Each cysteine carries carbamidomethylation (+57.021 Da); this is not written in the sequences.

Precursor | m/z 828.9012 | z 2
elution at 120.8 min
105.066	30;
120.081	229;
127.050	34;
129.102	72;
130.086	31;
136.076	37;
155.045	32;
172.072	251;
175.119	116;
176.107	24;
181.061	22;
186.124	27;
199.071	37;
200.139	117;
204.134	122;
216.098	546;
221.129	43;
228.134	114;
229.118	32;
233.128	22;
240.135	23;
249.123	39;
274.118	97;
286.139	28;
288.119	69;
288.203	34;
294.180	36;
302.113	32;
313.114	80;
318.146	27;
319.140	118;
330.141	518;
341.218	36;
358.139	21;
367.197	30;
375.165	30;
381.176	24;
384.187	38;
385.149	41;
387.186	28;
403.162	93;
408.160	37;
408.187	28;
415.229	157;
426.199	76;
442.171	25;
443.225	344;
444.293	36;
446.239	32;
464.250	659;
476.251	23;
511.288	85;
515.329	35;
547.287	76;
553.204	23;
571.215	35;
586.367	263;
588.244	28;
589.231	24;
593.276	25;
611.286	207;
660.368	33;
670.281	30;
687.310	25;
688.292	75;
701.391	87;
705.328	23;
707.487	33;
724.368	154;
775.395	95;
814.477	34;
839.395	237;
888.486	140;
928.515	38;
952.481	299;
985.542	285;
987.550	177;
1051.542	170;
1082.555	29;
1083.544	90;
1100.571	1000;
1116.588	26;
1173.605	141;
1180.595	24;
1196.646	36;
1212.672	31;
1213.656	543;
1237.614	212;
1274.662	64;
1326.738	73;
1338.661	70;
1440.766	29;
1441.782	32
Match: GNFTGEVIDIM(ox)PYGK
Est. probability: 99%
Alternatives: none
Theoretical neutral mass: 1655.7865 Da | Explained intensity: 41% | Cleavages seen: 12 of 14 | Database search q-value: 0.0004 | Residues whose order the peaks leave open: G1-N2, G14-K15
Fragment annotation: [(464.250, "y4"), (952.481, "y8"), (172.072, "b2"), (839.395, "y7"), (120.081, "immonium F"), (1237.614, "y11"), (611.286, "y5"), (987.550, "y9-CH4SO"), (1051.542, "y9"), (724.368, "y6"), (888.486, "y8-CH4SO"), (204.134, "y2"), (319.140, "b3"), (775.395, "y7-CH4SO"), (403.162, "b4-NH3"), (547.287, "y5-CH4SO"), (688.292, "b7-NH3"), (129.102, "y1-H2O"), (1338.661, "y12"), (288.119, "int. TGE"), (1274.662, "y12-CH4SO"), (136.076, "immonium Y"), (408.160, "int. M(ox)PY"), (660.368, "y6-CH4SO"), (155.045, "b2-NH3"), (446.239, "y4-H2O"), (302.113, "b3-NH3"), (130.086, "y1-NH3"), (367.197, "y3"), (588.244, "b6-H2O"), (286.139, "int. GEV"), (387.186, "int. TGEV"), (186.124, "y2-H2O"), (318.146, "int. PYG"), (1116.588, "y10-CH4SO"), (687.310, "b7-H2O"), (589.231, "b6-NH3"), (1180.595, "y10")]

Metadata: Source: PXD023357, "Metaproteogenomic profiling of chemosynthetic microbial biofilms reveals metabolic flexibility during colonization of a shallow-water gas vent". Sample details: organism: microbial mat metagenome (Epsilon- and Gammaproteobacteria); material: filamentous microbial biofilm; setting: shallow-water marine gas vent, about 3 m depth; extract: total protein, Laemmli buffer and urea, in-gel trypsin digest; method: label-free nanoLC-MS/MS, C18, Q Exactive HF, data-dependent acquisition. The proteins had been digested by trypsin.